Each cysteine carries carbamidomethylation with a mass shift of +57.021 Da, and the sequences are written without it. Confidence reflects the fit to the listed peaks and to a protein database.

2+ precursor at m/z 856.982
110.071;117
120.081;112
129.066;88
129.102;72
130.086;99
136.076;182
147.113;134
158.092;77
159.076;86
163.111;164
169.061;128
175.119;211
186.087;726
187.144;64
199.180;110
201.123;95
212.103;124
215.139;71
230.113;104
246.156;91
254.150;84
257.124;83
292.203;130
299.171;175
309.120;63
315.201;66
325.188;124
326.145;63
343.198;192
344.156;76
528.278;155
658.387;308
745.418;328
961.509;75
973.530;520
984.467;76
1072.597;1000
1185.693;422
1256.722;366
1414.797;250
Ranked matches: {"GQISAAIVDLSPTTIAR": "99%"}
Order not fixed by the main ion series: G1-Q2, S4-A5, D9-L10, P12-I15
Peak identities: 1072.597 -> y(10), 186.087 -> b(2), 973.530 -> y(9), 1185.693 -> y(11), 1256.722 -> y(12), 745.418 -> y(7), 658.387 -> y(6), 1414.797 -> y(14), 175.119 -> y(1), 343.198 -> ISAA internal, 299.171 -> b(3), 528.278 -> b(6), 169.061 -> b(2)-NH3, 212.103 -> SAA-H2O internal, 230.113 -> SAA internal, 201.123 -> IS internal, 246.156 -> y(2), 159.076 -> SA internal, 158.092 -> a(2), 215.139 -> TI internal, 187.144 -> TI-CO internal

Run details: Sample from Synechococcus elongatus PCC 7942 = FACHB-805. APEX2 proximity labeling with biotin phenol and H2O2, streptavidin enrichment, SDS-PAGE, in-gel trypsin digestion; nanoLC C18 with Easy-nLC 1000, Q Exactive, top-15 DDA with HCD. Conditions of this sample: strain: PCC 7942; material: cells; genotype: sucrose export strain (CscB-SPS); extract: streptavidin-enriched biotinylated proteins; comparison: ManS-APEX2 bait versus parent strain without fusion. Digest: trypsin. The spectra were recorded on Q Exactive. These are deconvoluted peaks, so an ion of higher charge, the precursor included, can appear at its 1+ m/z.